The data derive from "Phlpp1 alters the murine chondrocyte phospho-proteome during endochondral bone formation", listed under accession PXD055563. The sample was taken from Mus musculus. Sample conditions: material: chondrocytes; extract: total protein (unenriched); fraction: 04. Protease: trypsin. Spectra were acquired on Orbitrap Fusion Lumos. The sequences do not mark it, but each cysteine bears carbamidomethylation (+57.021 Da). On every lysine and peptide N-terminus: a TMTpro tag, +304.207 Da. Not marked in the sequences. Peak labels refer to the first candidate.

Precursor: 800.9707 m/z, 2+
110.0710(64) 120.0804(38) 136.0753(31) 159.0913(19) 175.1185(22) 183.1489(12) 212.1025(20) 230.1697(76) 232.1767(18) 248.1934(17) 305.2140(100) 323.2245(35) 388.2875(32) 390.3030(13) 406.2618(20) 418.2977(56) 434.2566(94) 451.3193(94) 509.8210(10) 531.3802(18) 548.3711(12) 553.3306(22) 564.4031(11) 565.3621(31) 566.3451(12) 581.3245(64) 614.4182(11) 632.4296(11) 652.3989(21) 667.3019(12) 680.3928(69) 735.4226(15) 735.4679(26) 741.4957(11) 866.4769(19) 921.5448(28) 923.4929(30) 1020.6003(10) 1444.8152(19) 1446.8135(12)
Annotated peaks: y1 +K = 451.3193; y2 +N = 565.3621; y4 +GL = 735.4679; y5 +W = 921.5448; b1 +E = 434.2566; b2 +F = 581.3245; b3 +V = 680.3928; b4 +W = 866.4769; b5 +G = 923.4929; a1 = 406.2618; a2 = 553.3306; a3 = 652.3989; imm. F = 120.0804; imm. W = 159.0913; whole tag = 305.2140
Putative IDs:
  EFVWGLNK 99%
Formula: C64[13C]14H119N13[15N]4O18
Monoisotopic mass: 1599.9270 Da
Precursor mass error: -0.1 ppm
Share of listed intensity explained: 55%
Backbone bonds with an ion: 7 of 7
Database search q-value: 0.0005
Neutral mass: 1599.927 Da